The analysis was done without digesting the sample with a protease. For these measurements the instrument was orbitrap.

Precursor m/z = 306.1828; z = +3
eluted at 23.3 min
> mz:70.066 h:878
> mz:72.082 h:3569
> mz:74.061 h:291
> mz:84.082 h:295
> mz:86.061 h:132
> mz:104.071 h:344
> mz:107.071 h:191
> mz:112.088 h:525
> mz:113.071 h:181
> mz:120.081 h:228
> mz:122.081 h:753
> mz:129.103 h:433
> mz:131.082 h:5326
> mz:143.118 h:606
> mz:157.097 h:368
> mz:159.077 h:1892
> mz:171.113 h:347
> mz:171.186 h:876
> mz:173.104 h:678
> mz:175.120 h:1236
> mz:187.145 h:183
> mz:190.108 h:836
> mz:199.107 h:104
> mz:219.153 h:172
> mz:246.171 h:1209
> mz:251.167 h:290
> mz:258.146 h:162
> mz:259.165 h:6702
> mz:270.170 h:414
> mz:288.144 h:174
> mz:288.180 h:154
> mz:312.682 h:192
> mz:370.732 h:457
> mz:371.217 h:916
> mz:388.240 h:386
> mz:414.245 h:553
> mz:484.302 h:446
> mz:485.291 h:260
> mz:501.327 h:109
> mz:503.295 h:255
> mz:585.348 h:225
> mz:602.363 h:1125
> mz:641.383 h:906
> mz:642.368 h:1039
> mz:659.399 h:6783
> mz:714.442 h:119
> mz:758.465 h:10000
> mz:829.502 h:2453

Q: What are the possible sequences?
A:
1. SAVGTIGRR: 0.99

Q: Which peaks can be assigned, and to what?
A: y1 at 175.120, y3 at 388.240, y4 at 501.327, y4++ at 251.167, y6 at 659.399, y7 at 758.465, y8 at 829.502, b2 at 159.077, b3 at 258.146, y3-NH3 at 371.217, y4-NH3 at 484.302, y5-NH3 at 585.348, y6-H2O at 641.383, y6-NH3 at 642.368, y7-H2O++ at 370.732, a2 at 131.082, int(VG-CO) at 129.103, int(AV-CO) at 143.118, int(VG) at 157.097, int(AV) at 171.113, immonium V at 72.082, immonium T at 74.061, immonium R-NH3 at 112.088

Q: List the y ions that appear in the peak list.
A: y1, y3, y4, y6, y7 and y8.

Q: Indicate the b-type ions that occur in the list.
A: b2 and b3.

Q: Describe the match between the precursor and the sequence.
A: Theory gives m/z 306.1823; the error is then +1.7 ppm.